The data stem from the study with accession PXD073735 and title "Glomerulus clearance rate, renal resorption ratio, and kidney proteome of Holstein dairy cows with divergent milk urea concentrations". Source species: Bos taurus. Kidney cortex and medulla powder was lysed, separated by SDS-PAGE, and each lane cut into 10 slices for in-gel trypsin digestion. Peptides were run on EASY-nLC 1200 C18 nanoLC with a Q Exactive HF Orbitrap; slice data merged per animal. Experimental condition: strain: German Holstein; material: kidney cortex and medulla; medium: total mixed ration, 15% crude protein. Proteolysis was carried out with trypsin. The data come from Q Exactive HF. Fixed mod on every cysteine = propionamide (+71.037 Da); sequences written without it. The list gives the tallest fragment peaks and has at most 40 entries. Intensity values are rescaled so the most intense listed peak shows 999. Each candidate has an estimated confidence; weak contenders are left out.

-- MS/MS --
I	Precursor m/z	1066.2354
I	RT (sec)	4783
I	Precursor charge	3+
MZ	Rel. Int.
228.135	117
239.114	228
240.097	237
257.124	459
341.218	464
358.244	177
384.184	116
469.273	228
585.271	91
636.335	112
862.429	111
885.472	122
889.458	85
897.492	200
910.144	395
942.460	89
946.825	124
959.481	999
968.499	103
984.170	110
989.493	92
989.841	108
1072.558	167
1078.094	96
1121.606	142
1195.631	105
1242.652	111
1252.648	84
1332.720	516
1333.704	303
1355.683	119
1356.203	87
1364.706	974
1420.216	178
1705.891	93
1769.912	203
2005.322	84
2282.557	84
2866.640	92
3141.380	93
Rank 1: LVQQPQNM[+15.9949]STFINRPALGILPPENFVEK [90%]
Calculated mass: 3195.6751 Da
Explained intensity: 56%
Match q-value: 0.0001
Organism: Bos taurus
Measured neutral mass: 3195.684 Da
Fragment matches:
* 228.135 = internal VQ
* 257.124 = internal QQ
* 341.218 = b(3)
* 469.273 = b(4)
* 636.335 = y(5)
* 862.429 = y(7)
* 897.492 = y(16)++
* 942.460 = y(8)-NH3
* 959.481 = y(8)
* 1072.558 = y(9)
* 1078.094 = y(19)++
* 1121.606 = y(20)++
* 1242.652 = y(11)
* 1355.683 = y(24)-H2O++
* 1356.203 = y(24)-NH3++
* 1364.706 = y(24)++
* 1420.216 = y(25)-NH3++